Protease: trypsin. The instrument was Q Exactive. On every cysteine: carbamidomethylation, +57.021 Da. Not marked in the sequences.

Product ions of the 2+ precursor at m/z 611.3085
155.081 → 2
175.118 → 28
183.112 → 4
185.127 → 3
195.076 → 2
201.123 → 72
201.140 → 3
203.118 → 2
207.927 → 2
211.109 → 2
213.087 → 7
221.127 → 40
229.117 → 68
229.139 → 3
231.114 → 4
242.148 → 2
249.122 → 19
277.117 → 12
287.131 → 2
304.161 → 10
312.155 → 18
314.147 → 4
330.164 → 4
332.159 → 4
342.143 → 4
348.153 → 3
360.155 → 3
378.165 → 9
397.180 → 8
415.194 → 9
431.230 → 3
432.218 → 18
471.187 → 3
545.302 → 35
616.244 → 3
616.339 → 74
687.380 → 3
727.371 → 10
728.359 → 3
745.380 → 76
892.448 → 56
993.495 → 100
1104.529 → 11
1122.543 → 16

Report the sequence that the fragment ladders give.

In neutral form, the 2+ precursor at m/z 611.3085 has a mass of 1220.602 Da.

The y series goes from the C-terminus, and its starting value is water plus a proton (19.018):
y1 175.118: +156.100 = R
y2 304.161: +129.043 = E
y3 432.218: +128.057 = Q
y4 545.302: +113.084 = L/I
y5 616.339: +71.037 = A
y6 745.380: +129.041 = E
y7 892.448: +147.068 = F
y8 993.495: +101.047 = T
y9 1122.543: +129.048 = E
How far from the last y ion to MH+? 99.07 = V

We read the b series from the N-terminus, starting from a proton (1.007):
b2 229.117: +228.110 = tentatively D + L/I, or E + V, or M + P, order unknown
b3 330.164: +101.047 = T

This spectrum was matched to VETFEALQER, which has a computed mass of 1220.604 Da. The masses do not tell L from I, so that choice is not read from the ladders.

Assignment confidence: firm, 99%
What each peak is: 175.118 is y1; 185.127 is AL internal; 201.123 is a2; 211.109 is b2-H2O; 221.127 is TF-CO internal; 229.117 is b2; 231.114 is TF-H2O internal; 242.148 is LQ internal; 249.122 is TF internal; 277.117 is FE internal; 287.131 is y2-NH3; 304.161 is y2; 312.155 is b3-H2O; 330.164 is b3; 348.153 is FEA internal; 360.155 is ETF-H2O internal; 378.165 is ETF internal; 415.194 is y3-NH3; 432.218 is y3; 545.302 is y4; 616.339 is y5; 727.371 is y6-H2O; 728.359 is y6-NH3; 745.380 is y6; 892.448 is y7; 993.495 is y8; 1104.529 is y9-H2O; 1122.543 is y9